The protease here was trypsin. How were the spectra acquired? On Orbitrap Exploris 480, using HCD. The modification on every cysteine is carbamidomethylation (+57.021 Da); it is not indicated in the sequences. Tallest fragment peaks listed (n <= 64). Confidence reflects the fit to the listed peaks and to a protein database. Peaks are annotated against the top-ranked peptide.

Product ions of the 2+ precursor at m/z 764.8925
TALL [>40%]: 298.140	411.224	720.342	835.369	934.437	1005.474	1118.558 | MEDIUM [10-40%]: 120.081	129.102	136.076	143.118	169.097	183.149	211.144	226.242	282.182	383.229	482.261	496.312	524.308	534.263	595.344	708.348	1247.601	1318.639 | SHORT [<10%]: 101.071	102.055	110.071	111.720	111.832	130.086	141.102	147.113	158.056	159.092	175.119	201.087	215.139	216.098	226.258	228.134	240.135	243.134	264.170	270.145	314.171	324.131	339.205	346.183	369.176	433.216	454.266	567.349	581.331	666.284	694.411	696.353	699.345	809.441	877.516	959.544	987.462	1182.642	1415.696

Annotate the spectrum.
175.12 y1+, 346.18 y3+, 433.22 y4+, 534.26 y5+, 720.34 y6+, 835.37 y7+, 934.44 y8+, 1005.47 y9+, 1118.56 y10+, 1247.60 y11+, 1318.64 y12+, 1415.70 y13+, 708.35 y13++, 211.14 b2+, 282.18 b3+, 411.22 b4+, 524.31 b5+, 595.34 b6+, 694.41 b7+, 809.44 b8+, 987.46 y9-H2O+, 699.35 y13-H2O++, 264.17 b3-H2O+, 183.15 a2+, 383.23 a4+, 496.31 a5+, 567.35 a6+, 141.10 int PA-CO, 169.10 int PA, 201.09 int AE, 215.14 int EI-CO, 243.13 int EI, 298.14 int PAE, 314.17 int AEI, 482.26 int PAEIA, 581.33 int PAEIAV, 102.06 immonium E, 159.09 immonium W

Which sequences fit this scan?
LPAEIAVDWTSNGR - 0.99

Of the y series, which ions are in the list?
y1, y3, y4, y5, y6, y7, y8, y9, y10, y11, y12 and y13.

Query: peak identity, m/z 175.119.
The peak at m/z 175.119 comes from y1+, that is, the last residue (R), charge 1+.